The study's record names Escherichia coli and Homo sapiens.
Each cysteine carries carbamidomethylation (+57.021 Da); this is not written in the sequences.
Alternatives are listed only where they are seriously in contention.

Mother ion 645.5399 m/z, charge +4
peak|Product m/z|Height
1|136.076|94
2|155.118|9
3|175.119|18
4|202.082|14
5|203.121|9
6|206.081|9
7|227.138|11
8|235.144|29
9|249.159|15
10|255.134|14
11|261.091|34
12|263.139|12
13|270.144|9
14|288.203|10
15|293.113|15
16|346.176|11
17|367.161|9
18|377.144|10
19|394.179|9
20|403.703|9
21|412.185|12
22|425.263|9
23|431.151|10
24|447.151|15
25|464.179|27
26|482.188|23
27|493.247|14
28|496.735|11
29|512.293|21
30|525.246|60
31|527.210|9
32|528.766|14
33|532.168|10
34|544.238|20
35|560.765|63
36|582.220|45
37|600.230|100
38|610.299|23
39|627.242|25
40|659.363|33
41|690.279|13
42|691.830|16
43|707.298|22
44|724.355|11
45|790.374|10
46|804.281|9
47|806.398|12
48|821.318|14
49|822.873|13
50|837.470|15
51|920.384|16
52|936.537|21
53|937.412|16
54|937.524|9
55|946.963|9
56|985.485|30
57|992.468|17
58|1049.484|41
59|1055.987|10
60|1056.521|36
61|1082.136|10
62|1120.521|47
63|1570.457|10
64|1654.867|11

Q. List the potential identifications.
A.
* DNSNLYMVMEYVAGGEM(ox)FSHLR 0.99

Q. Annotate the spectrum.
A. 136.076 [imm. Y], 175.119 [y1], 202.082 [a2], 235.144 [YV-CO internal], 261.091 [ME internal], 263.139 [YV internal], 288.203 [y2], 293.113 [EY internal], 394.179 [YMV internal], 403.703 [y6++], 425.263 [y3], 431.151 [b4], 493.247 [y9-CH4SO++], 496.735 [y8++], 512.293 [y4], 525.246 [y9++], 527.210 [b5-NH3], 528.766 [y10-CH4SO++], 544.238 [b5], 560.765 [y10++], 610.299 [y11++], 659.363 [y5], 690.279 [b6-NH3], 691.830 [y12++], 707.298 [b6], 806.398 [y6], 821.318 [b7-NH3], 920.384 [b8-NH3], 937.412 [b8], 985.485 [y9-CH4SO], 992.468 [y8], 1049.484 [y9], 1056.521 [y10-CH4SO], 1120.521 [y10]

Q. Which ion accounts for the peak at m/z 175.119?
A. m/z 175.119 = y1; the last residue (R), charge 1+.

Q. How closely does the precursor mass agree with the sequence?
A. Computed m/z 645.5395, giving +0.6 ppm error.